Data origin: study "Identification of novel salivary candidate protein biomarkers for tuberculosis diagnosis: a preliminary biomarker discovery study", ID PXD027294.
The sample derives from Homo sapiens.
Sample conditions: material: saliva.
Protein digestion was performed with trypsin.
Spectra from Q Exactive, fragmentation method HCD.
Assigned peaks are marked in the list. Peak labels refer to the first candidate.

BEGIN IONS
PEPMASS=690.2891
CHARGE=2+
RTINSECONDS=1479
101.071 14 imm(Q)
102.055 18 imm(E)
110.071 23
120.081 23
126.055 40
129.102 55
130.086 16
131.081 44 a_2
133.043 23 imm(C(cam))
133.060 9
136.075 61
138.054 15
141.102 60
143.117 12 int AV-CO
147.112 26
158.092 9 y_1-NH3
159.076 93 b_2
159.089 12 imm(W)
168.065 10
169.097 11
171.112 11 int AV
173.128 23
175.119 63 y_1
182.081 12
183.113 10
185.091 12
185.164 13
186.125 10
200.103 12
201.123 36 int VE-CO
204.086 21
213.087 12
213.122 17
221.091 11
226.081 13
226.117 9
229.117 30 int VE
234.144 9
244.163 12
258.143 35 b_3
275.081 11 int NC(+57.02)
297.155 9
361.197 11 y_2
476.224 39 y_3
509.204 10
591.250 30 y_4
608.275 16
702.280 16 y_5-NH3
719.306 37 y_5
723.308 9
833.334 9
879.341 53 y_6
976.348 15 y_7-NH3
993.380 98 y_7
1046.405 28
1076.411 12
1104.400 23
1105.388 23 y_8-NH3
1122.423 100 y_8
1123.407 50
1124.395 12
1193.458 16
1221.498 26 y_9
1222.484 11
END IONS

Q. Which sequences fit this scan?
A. SAVENC(+57.02)QDS(+27.99)WR
Conf.: very likely, 90%

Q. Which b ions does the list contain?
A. b2 and b3.

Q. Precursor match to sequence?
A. Against the calculated m/z of 690.2859, the error is +4.7 ppm.

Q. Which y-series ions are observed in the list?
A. y1, y2, y3, y4, y5, y6, y7, y8 and y9.